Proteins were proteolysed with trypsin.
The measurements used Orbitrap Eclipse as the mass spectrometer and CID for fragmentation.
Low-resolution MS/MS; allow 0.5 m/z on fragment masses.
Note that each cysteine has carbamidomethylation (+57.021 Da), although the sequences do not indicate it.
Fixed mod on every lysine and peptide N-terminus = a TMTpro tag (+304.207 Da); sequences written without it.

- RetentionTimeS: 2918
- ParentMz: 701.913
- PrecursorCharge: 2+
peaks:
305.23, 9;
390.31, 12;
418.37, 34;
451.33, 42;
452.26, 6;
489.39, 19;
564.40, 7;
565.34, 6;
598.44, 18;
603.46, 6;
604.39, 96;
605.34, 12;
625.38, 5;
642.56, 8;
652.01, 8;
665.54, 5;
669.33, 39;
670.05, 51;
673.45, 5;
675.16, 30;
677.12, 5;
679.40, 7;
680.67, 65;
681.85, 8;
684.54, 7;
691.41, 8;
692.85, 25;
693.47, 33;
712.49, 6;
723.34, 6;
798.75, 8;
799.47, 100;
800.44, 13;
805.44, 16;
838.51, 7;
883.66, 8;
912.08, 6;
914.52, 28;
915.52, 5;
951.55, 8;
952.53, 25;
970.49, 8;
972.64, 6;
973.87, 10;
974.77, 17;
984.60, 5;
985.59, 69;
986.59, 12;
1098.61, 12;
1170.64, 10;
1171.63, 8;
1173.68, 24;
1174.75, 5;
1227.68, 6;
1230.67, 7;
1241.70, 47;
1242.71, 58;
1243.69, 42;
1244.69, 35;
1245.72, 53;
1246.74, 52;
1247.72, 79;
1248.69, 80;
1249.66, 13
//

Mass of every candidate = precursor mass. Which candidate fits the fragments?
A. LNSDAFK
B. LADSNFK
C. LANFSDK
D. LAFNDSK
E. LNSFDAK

LADSNFK, option B. Matched b and y ions per candidate: 7 for A, 12 for B, 8 for C, 6 for D and 4 for E.

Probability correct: 0.99
Marked peaks:
- a1, 390.31
- b1, 418.37
- y1, 451.33
- y1 M+1, 452.26
- b2, 489.39
- y2, 598.44
- b3, 604.39
- b3 M+1, 605.34
- b4-H2O, 673.45
- b4, 691.41
- p-H2O^2+, 692.85
- y3, 712.49
- y4, 799.47
- y4 M+1, 800.44
- b5, 805.44
- y5, 914.52
- y5 M+1, 915.52
- b6, 952.53
- y6, 985.59
- y6 M+1, 986.59